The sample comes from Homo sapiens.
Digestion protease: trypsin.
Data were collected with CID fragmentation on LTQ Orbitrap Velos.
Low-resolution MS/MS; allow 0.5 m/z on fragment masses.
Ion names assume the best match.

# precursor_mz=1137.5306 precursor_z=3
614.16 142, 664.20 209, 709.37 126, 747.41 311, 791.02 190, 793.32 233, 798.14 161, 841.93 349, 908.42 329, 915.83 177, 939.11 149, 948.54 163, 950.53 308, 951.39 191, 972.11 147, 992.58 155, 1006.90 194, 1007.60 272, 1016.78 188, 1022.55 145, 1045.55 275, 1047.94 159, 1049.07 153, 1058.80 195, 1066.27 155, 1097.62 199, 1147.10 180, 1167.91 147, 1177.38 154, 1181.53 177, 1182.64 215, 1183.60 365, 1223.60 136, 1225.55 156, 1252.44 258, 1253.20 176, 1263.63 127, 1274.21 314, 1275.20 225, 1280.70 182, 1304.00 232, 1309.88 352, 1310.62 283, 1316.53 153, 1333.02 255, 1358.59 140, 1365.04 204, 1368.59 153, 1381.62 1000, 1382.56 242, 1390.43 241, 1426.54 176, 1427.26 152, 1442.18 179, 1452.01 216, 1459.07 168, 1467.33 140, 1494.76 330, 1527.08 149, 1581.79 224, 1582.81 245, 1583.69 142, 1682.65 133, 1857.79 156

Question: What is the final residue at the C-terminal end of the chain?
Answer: Residue: lysine (K).

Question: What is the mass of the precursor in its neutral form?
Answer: The expression (m/z − 1.00728) × 3 evaluates to 3409.570 Da.

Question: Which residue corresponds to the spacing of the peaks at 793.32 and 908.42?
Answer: Difference 115.10, in line with aspartate (D) (residue mass 115.03).

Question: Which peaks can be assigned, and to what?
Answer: y6 (793.32), y7 +D (908.42), y8 +V (1007.60), y10 +C(+57.02)L (1280.70), y11 +T (1381.62), y12 +I (1494.76), y13 +S (1581.79), y15 +EF (1857.79), y20^2+ (1183.60), y24^2+ (1390.43), b7 (747.41), b10 +VQA (1045.55), b11 +H (1182.64), b13 +GE (1368.59), b16 +GQE (1682.65), b16^2+ (841.93), b20^2+ (1066.27), b23^2+ +C(+57.02)LV (1252.44), b24^2+ +D (1309.88), y10-NH3 (1263.63), y22-H2O^2+ (1274.21), y11 M+1 (1382.56), y13 M+1 (1582.81)

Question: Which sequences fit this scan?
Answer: (-17.03)-QSSFKADVQAHGEGQEFSITC(+57.02)LVDEEEMKK 90%

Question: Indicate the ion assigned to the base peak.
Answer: That peak, m/z 1381.62, is y11: the last 11 residues (TCLVDEEEMKK), charge 1+.

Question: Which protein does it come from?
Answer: Inter-alpha-trypsin inhibitor heavy chain H1 (ITIH1, P19827), residues 520 to 549.

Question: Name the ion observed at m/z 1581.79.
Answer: You are looking at y13 at m/z 1581.79, which corresponds to the last 13 residues (SITCLVDEEEMKK), charge 1+.

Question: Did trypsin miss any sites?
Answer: 2 altogether: after K5 and K29.